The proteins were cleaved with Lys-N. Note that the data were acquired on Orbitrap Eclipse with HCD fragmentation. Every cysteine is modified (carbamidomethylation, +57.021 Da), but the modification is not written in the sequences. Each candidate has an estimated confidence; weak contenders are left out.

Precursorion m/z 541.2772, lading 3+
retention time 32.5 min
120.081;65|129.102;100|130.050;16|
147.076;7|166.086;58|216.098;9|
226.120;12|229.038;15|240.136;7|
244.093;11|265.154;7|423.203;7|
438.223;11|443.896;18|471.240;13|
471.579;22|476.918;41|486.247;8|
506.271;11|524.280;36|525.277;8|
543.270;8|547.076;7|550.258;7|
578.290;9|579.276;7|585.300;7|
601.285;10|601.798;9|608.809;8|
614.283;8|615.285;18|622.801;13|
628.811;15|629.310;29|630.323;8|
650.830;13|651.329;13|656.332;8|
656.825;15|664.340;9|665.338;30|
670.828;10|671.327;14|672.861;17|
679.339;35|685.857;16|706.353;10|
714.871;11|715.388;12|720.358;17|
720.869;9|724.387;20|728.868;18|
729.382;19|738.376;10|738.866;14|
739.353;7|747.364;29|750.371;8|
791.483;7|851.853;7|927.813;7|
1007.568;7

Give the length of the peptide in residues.
It has 13 residues.

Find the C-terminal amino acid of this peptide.
That is phenylalanine (F).

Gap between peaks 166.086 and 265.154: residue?
The residue mass of valine (V) is 99.068, which matches the gap of 99.068.

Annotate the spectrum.
120.081 = immonium F; 166.086 = y(1); 679.339 = b(11)²⁺; 747.364 = y(12)²⁺; 615.285 = b(5); 728.868 = b(12)²⁺; 720.358 = b(12)-NH3²⁺; 671.327 = b(11)-NH3²⁺ 13C; 738.866 = y(12)-NH3²⁺; 622.801 = b(10)²⁺; 226.120 = b(2)-NH3; 670.828 = b(11)-NH3²⁺; 614.283 = b(10)-NH3²⁺; 791.483 = y(6); 1007.568 = y(8); 265.154 = y(2)

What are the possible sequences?
* KNENESEKRELVF	99%

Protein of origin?
Eukaryotic translation initiation factor 1A, Y-chromosomal (EIF1AY, O14602), residues 16 to 28; the same sequence is also encoded elsewhere (other genes: 1).

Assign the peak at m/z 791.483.
The peak at m/z 791.483 comes from y(6), that is, the last 6 residues (KRELVF), charge 1+.